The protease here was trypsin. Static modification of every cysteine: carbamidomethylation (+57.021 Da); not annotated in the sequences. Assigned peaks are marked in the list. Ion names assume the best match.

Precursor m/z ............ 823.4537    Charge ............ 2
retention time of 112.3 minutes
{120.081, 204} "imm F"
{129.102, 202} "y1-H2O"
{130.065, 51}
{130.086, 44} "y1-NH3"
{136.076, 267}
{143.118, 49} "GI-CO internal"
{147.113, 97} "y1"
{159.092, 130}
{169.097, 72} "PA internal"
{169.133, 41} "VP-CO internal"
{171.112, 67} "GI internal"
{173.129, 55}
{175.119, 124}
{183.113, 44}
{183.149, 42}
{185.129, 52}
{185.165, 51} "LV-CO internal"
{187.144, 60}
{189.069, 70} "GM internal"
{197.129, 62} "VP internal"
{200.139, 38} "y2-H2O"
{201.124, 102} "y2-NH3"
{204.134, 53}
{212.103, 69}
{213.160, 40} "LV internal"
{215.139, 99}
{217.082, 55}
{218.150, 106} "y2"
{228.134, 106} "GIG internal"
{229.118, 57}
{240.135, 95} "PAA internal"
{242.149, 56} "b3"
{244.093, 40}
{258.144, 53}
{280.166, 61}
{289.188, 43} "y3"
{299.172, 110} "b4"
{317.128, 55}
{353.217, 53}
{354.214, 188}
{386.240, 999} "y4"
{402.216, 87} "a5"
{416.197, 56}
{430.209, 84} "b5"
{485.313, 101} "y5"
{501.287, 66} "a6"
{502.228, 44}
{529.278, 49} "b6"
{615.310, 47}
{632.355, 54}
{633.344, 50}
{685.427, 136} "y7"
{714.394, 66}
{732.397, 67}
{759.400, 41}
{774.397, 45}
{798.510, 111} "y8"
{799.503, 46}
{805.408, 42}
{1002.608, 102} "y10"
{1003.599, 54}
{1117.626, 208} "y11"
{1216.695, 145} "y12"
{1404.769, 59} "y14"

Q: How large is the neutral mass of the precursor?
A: In daltons, 1644.893, from (m/z − 1.00728) × 2.

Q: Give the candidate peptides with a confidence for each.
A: {"AGIGMVDGFLSLVPAAK": "very strong, 99%"}

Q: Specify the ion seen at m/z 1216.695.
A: m/z 1216.695 is assigned as y12, that is, the last 12 residues (VDGFLSLVPAAK), charge 1+.

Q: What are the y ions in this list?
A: y1, y2, y3, y4, y5, y7, y8, y10, y11, y12 and y14.

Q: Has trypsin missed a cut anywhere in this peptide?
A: It has none.